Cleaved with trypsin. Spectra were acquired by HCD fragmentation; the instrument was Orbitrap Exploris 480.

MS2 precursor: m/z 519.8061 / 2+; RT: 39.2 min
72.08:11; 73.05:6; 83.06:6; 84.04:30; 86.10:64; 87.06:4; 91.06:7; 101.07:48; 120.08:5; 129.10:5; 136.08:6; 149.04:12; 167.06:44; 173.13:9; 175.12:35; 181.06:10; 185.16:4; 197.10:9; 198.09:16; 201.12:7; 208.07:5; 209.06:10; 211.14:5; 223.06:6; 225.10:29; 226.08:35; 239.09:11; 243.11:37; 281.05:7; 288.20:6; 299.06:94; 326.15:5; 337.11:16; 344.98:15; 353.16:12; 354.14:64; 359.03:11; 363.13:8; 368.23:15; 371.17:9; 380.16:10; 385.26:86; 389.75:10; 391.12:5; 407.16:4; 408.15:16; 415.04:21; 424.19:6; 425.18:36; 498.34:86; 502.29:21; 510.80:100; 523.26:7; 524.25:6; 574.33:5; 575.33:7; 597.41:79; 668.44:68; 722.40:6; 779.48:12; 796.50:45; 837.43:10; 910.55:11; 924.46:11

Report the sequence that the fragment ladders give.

The 2+ precursor at m/z 519.8061 corresponds to a neutral mass of 1037.598 Da.

With water plus a proton (19.018) as the starting point, the y ladder from the C-terminus reads:
y1 175.12: +156.10 = R
y2 288.20: +113.08 = L/I
y3 385.26: +97.06 = P
y4 498.34: +113.08 = L/I
y5 597.41: +99.07 = V
y6 668.44: +71.03 = A
y7 796.50: +128.06 = Q
y8 910.55: +114.05 = N
From the last y ion to the intact peptide (MH+): 128.05 = Q

b ions in order from the N-terminus, measured from a proton (1.007):
b2 243.11: +242.10 = maybe N + Q; order not shown
b3 371.17: +128.06 = Q

The matched peptide is QNQAVLPLR, calculated mass 1037.598 Da. The ladders do not distinguish L from I.

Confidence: 99%
Matched peaks: 72.08 = imm. V, 84.04 = imm. Q-NH3, 86.10 = imm. L/I, 87.06 = imm. N, 101.07 = a1, 175.12 = y1, 211.14 = internal LP, 225.10 = b2-H2O, 226.08 = b2-NH3, 243.11 = b2, 288.20 = y2, 353.16 = b3-H2O, 354.14 = b3-NH3, 368.23 = y3-NH3, 371.17 = b3, 385.26 = y3, 424.19 = b4-H2O, 425.18 = b4-NH3, 498.34 = y4, 510.80 = prec-H2O^2, 523.26 = b5-H2O, 597.41 = y5, 668.44 = y6, 779.48 = y7-NH3, 796.50 = y7, 910.55 = y8